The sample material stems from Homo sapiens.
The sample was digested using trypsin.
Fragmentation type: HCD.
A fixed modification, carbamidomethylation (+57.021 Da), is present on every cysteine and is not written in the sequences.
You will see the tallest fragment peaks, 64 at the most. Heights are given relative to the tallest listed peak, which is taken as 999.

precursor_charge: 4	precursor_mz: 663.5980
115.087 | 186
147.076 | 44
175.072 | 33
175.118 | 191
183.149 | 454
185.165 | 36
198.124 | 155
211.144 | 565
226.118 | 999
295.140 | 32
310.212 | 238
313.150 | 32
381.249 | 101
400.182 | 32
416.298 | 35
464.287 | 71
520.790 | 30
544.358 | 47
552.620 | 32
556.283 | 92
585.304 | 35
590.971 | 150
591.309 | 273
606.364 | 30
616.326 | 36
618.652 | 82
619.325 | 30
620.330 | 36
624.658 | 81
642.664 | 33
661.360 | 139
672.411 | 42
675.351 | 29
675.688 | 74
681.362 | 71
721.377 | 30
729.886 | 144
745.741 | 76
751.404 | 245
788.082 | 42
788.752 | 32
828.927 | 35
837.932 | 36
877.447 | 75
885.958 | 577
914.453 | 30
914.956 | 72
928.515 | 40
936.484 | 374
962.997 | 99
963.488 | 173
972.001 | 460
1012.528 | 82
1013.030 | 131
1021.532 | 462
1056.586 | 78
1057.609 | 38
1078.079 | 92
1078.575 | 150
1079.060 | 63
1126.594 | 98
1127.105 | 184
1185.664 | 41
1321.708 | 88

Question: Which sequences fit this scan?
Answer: SSPQPLVATPSQHHQQQQQQIKR [99%]

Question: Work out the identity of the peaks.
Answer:
| m/z | ion |
|---|---|
| 175.118 | y1 |
| 416.298 | y3 |
| 544.358 | y4 |
| 672.411 | y5 |
| 1056.586 | y8 |
| 1321.708 | y10 |
| 661.360 | y10^2 |
| 729.886 | y11^2 |
| 885.958 | y14^2 |
| 590.971 | y14^3 |
| 936.484 | y15^2 |
| 624.658 | y15^3 |
| 972.001 | y16^2 |
| 1021.532 | y17^2 |
| 681.362 | y17^3 |
| 1078.079 | y18^2 |
| 1126.594 | y19^2 |
| 751.404 | y19^3 |
| 175.072 | b2 |
| 400.182 | b4 |
| 721.377 | y11-NH3^2 |
| 828.927 | y13-NH3^2 |
| 877.447 | y14-NH3^2 |
| 962.997 | y16-H2O^2 |
| 963.488 | y16-NH3^2 |
| 1012.528 | y17-H2O^2 |
| 1013.030 | y17-NH3^2 |
| 147.076 | a2 |
| 183.149 | int. PL-CO |
| 198.124 | int. PQ-CO |
| 211.144 | int. PL |
| 226.118 | int. PQ |
| 295.140 | int. SPQ-H2O |
| 310.212 | int. PLV |
| 313.150 | int. SPQ |
| 381.249 | int. PLVA |
| 606.364 | int. PQPLVA |
| 591.309 | y14^3 13C |
| 1078.575 | y18^2 13C |
| 1127.105 | y19^2 13C |

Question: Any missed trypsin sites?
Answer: Missed after K22; count 1.

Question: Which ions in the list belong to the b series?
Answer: b2 and b4.

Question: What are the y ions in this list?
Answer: y1, y3, y4, y5, y8, y10, y11, y14, y15, y16, y17, y18 and y19.